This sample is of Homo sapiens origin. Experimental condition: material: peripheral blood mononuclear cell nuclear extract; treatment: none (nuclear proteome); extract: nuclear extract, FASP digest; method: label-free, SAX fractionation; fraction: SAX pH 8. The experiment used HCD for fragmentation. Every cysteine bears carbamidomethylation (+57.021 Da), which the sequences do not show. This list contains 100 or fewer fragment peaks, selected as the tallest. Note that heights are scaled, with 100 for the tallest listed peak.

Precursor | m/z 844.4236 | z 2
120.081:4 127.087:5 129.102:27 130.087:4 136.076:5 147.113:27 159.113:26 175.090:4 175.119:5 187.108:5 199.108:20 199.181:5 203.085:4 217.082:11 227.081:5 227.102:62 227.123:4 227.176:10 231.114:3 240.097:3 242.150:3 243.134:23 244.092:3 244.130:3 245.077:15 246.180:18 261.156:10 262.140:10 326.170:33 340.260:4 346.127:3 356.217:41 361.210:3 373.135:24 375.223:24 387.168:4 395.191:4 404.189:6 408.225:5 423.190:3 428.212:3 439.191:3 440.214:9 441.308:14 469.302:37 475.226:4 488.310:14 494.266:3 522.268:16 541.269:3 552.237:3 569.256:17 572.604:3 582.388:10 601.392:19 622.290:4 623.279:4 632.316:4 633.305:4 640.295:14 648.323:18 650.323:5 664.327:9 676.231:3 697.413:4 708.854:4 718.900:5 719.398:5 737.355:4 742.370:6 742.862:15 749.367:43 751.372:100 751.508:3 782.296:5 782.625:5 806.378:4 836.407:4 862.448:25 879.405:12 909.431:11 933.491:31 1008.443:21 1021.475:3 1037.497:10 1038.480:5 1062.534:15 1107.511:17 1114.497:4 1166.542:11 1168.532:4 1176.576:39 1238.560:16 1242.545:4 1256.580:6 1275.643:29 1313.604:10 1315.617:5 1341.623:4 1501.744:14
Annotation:
y1	147.113
y2	246.180
y3	361.210
y6	648.323
y7	749.367
y8	862.448
y9	933.491
y10	1062.534
y11	1176.576
y12	1275.643
y14	1501.744
y14^2+	751.372
b2	187.108
y1-H2O	129.102
y1-NH3	130.087
y14-H2O^2+	742.370
y14-NH3^2+	742.862
b4-H2O	395.191
b5-H2O	494.266
b7-H2O	737.355
a2	159.113
int(VPE)	326.170
int(TED)	346.127
int(NEAI)	428.212
int(PEVN)	440.214
int(PEVNE)	569.256
int(PEVNEA)	640.295
Putative IDs:
1) SVPEVNEAITGTEDVK | secure
Modifications: none; Error: +0.9 ppm; Bonds covered: 11 of 15; Organism: Homo sapiens; Stretches of unproven order: S1-V2, P3-E4, G11-E13